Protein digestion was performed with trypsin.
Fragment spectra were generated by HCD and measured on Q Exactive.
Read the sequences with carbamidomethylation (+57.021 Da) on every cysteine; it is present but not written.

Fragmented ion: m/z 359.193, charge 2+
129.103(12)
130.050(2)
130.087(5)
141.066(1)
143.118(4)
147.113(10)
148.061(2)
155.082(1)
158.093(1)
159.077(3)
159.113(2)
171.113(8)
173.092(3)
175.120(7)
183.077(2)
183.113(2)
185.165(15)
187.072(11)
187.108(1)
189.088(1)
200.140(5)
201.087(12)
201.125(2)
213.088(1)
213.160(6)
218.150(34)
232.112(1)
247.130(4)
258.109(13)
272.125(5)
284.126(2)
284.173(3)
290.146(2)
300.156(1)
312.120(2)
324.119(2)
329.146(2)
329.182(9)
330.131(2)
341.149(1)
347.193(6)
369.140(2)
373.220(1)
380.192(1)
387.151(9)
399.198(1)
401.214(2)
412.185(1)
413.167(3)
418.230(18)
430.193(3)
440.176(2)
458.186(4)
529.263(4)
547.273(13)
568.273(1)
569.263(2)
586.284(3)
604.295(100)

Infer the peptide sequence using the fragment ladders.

Neutral mass 716.371 Da (precursor m/z 359.193, 2+).

The y-ion series, read from the C-terminus, with a start of 19.018 (water plus a proton):
y1 147.113: +128.095 = K
y2 218.150: +71.037 = A
y3 347.193: +129.043 = E
y4 418.230: +71.037 = A
y5 547.273: +129.043 = E
y6 604.295: +57.022 = G
MH+ exceeds the last y ion by 113.08, corresponding to L/I

b series, read from the N-terminus, starting from a proton (1.007):
b2 171.113: +170.106 = maybe A + V, or G + L/I; order not shown
b3 300.156: +129.043 = E

Answer: the peptide is IGEAEAK, with calculated mass 716.370 Da. The mass differences alone cannot distinguish L from I.

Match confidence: confident, 99%
Matched peaks: 604.295 y6, 218.150 y2, 418.230 y4, 547.273 y5, 258.109 GEA internal, 129.103 y1-H2O, 201.087 EA internal, 187.072 GE internal, 147.113 y1, 387.151 GEAE internal, 329.182 y3-H2O, 171.113 b2, 347.193 y3, 130.087 y1-NH3, 272.125 AEA internal, 200.140 y2-H2O, 143.118 a2, 529.263 y5-H2O, 586.284 y6-H2O, 159.077 GE-CO internal, 173.092 EA-CO internal, 183.077 EA-H2O internal, 330.131 EAE internal, 312.120 EAE-H2O internal, 201.125 y2-NH3, 300.156 b3